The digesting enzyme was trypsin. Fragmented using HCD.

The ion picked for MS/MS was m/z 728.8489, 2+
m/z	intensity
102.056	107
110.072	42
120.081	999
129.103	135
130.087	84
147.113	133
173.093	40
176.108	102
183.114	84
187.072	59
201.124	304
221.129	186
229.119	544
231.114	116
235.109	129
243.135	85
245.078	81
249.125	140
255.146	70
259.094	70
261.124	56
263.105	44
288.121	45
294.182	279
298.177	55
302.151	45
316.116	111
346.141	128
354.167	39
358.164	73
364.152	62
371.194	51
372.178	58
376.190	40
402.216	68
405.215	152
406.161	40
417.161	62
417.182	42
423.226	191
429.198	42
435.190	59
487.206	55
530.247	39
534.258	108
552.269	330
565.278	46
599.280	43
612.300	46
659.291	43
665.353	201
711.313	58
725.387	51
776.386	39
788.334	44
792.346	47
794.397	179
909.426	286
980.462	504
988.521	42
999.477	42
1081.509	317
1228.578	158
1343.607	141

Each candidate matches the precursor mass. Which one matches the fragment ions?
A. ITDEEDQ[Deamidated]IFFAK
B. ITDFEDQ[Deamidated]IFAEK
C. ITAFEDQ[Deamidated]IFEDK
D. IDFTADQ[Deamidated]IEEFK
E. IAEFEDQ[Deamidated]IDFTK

The answer is D.

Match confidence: high
Peak annotations: [(147.113, "y1 +K"), (294.182, "y2 +F"), (423.226, "y3 +E"), (552.269, "y4 +E"), (665.353, "y5 +I"), (794.397, "y6 +Q[Deamidated]"), (909.426, "y7 +D"), (980.462, "y8 +A"), (1081.509, "y9 +T"), (1228.578, "y10 +F"), (1343.607, "y11 +D"), (229.119, "b2 +ID"), (376.190, "b3 +F"), (792.346, "b7"), (129.103, "y1-H2O"), (130.087, "y1-NH3"), (405.215, "y3-H2O"), (534.258, "y4-H2O"), (776.386, "y6-H2O"), (201.124, "a2"), (173.093, "int TA"), (187.072, "int AD"), (221.129, "int FT-CO"), (231.114, "int FT-H2O"), (235.109, "int DF-CO"), (243.135, "int Q[Deamidated]I"), (245.078, "int DQ[Deamidated]"), (249.125, "int FT"), (259.094, "int EE"), (263.105, "int DF"), (288.121, "int TAD"), (316.116, "int ADQ[Deamidated]"), (346.141, "int DFT-H2O"), (354.167, "int Q[Deamidated]IE-H2O"), (358.164, "int DQ[Deamidated]I"), (364.152, "int DFT"), (372.178, "int Q[Deamidated]IE"), (406.161, "int EEF"), (417.161, "int TADQ[Deamidated]"), (429.198, "int ADQ[Deamidated]I"), (435.190, "int DFTA"), (487.206, "int DQ[Deamidated]IE"), (102.056, "immonium E"), (120.081, "immonium F")]